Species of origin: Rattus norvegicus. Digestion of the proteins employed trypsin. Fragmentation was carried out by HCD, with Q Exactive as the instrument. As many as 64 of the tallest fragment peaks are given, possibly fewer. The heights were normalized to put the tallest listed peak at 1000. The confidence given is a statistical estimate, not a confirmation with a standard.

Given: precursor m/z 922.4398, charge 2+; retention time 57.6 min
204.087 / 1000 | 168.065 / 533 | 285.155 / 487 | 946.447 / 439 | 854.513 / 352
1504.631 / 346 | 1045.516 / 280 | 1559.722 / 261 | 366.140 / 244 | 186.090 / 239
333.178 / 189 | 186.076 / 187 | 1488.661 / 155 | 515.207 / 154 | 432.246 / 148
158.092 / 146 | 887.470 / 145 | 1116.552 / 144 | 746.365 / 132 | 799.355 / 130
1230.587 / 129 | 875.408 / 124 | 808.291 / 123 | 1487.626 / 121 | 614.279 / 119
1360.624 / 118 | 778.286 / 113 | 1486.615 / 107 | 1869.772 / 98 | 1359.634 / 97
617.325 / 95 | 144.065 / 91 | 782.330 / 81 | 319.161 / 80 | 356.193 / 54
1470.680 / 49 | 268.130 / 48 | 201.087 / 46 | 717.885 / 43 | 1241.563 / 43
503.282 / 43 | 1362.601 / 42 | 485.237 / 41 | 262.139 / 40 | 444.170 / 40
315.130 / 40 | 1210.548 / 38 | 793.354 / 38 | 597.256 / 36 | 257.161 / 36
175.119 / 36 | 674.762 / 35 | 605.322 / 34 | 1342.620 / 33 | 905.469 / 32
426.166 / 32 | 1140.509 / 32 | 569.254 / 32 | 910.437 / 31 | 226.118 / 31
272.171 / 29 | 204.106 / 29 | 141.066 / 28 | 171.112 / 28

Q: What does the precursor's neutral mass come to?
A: Multiplying (m/z − 1.00728) by 2 gives a neutral mass of 1842.865 Da.

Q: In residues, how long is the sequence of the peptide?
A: A total of 18 residues.

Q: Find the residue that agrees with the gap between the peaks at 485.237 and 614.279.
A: Gap of 129.042 observed, consistent with residue mass 129.043 for glutamate (E).

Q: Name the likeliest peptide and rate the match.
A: NAVAEENAVAEENAVADK
Confidence: 99%

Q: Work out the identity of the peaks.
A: 262.14 (y2); 333.18 (y3); 432.25 (y4); 503.28 (y5); 617.33 (y6); 746.37 (y7); 875.41 (y8); 946.45 (y9); 1045.52 (y10); 1116.55 (y11); 1230.59 (y12); 1359.63 (y13); 1488.66 (y14); 1559.72 (y15); 186.09 (b2); 285.16 (b3); 356.19 (b4); 485.24 (b5); 614.28 (b6); 799.36 (b8); 1342.62 (y13-NH3); 1470.68 (y14-H2O); 268.13 (b3-NH3); 597.26 (b6-NH3); 782.33 (b8-NH3); 158.09 (a2); 257.16 (a3); 171.11 (AV internal); 201.09 (AE internal); 315.13 (ENA internal); 444.17 (AEEN internal)

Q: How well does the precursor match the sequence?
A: A theoretical m/z of 922.4371 puts the error at +3.0 ppm.

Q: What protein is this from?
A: Outer kinetochore KNL1 complex subunit ZWINT (Zwint, Q8VIL3), residues 13 to 30.